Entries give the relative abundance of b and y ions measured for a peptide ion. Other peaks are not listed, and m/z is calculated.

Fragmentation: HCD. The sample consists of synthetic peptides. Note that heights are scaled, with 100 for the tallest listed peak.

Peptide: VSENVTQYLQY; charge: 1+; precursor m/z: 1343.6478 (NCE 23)
310.140, 3 y2
423.224, 2 y3
430.193, 5 b4
529.262, 10 b5
586.287, 5 y4
630.309, 6 b6
714.346, 24 y5
758.368, 50 b7
815.393, 29 y6
914.462, 4 y7
921.431, 85 b8
1028.505, 5 y8
1034.515, 100 b9
1157.547, 3 y9
1162.574, 93 b10

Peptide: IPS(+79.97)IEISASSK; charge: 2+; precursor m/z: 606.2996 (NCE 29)
147.113, 8 y1
211.144, 10 b2
234.145, 4 y2
321.177, 2 y3
378.142, 5 b3
392.214, 3 y4
479.246, 11 y5
549.758, 100 y10^2+
592.330, 8 y6
620.269, 4 b5
721.373, 17 y7
834.457, 7 y8
1001.455, 14 y9
1098.508, 4 y10

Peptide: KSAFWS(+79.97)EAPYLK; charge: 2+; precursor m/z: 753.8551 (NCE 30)
147.113, 76 y1
216.134, 44 b2
260.197, 57 y2
287.171, 11 b3
423.260, 11 y3
434.240, 30 b4
494.202, 15 b8^2+
520.313, 100 y4
591.350, 33 y5
720.393, 20 y6
887.391, 30 y7
987.397, 59 b8
1073.470, 13 y8
1220.539, 20 y9
1247.513, 30 b10
1291.576, 20 y10
1360.597, 28 b11
1378.608, 37 y11

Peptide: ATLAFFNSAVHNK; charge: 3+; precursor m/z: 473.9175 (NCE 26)
147.113, 3 y1
173.092, 37 b2
261.156, 20 y2
286.176, 10 b3
328.180, 3 y6^2+
357.213, 6 b4
385.201, 5 y7^2+
398.215, 30 y3
458.735, 35 y8^2+
497.283, 21 y4
504.282, 3 b5
532.270, 81 y9^2+
567.788, 100 y10^2+
624.330, 59 y11^2+
655.352, 34 y6
674.854, 9 y12^2+
769.395, 58 y7
916.464, 42 y8
1063.532, 16 y9
1134.569, 5 y10

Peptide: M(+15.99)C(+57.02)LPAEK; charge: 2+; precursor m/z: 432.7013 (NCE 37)
147.113, 39 y1
276.155, 33 y2
308.073, 34 b2
347.193, 29 y3
421.157, 21 b3
444.245, 100 y4
557.329, 16 y5
717.360, 2 y6

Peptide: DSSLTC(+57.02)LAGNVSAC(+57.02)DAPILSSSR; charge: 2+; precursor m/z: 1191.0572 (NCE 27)
175.119, 7 y1
262.151, 9 y2
290.098, 4 b3
349.183, 13 y3
403.182, 4 b4
436.215, 44 y4
504.230, 7 b5
549.299, 29 y5
664.261, 9 b6
759.436, 62 y7
777.345, 16 b7
830.473, 20 y8
848.382, 13 b8
859.431, 4 y17^2+
905.403, 7 b9
939.446, 9 y18^2+
945.500, 16 y9
989.970, 4 y19^2+
1019.446, 9 b10
1046.512, 2 y20^2+
1105.531, 33 y10
1118.515, 40 b11
1176.568, 27 y11
1205.547, 4 b12
1263.600, 100 y12
1362.668, 31 y13
1476.711, 18 y14
1533.733, 69 y15
1604.770, 49 y16
1622.678, 4 b16
1717.854, 11 y17
1877.884, 4 y18
1978.932, 2 y19